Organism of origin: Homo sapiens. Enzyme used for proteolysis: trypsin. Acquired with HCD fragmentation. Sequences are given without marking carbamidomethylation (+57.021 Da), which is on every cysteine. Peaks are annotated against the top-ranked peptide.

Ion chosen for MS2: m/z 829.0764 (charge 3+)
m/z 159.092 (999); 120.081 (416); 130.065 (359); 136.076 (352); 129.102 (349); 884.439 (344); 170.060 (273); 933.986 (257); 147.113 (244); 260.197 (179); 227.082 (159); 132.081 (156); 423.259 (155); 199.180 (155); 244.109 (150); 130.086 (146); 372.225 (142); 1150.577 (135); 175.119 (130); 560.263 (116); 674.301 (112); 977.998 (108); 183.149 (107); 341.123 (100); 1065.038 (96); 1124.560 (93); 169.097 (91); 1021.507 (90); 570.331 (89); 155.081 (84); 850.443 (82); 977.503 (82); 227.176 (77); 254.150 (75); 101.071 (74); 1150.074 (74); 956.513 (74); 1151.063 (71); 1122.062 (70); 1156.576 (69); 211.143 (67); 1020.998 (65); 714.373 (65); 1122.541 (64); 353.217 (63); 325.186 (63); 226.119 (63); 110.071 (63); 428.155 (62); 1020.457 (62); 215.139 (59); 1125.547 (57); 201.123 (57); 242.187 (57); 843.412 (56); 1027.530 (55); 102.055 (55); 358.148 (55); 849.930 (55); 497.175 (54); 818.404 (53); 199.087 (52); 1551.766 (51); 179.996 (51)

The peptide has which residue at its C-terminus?
It is lysine (K).

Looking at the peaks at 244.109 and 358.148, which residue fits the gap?
Measured gap 114.039 versus residue mass 114.043: a match to asparagine (N).

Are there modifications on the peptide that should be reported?
Modifications to report: none.

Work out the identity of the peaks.
y1 147.113
y2 260.197
y3 423.259
y4 570.331
y8 1124.560
y13^2 849.930
y15^2 933.986
y16^2 977.503
y20^2 1150.074
b2 244.109
b3 358.148
y1-18 129.102
y1-17 130.086
y2-18 242.187
b3-17 341.123
b4-17 428.155
int PA 169.097
immonium E 102.055
immonium F 120.081
immonium Y 136.076
immonium W 159.092
y16^2 M+1 977.998
y20^2 M+1 1150.577

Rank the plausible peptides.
{"WGNSSSPAFGELKDYYLFYLK": "99%"}

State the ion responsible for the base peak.
The signal at m/z 159.092 corresponds to immonium W, namely the immonium ion of tryptophan.

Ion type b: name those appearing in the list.
b2 and b3.

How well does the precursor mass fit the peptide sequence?
The calculated m/z equals 829.0740; accordingly, the error equals +2.9 ppm.

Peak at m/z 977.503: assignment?
m/z: 977.503 | Ion: y16^2 | Description: the last 16 residues (SPAFGELKDYYLFYLK), charge 2+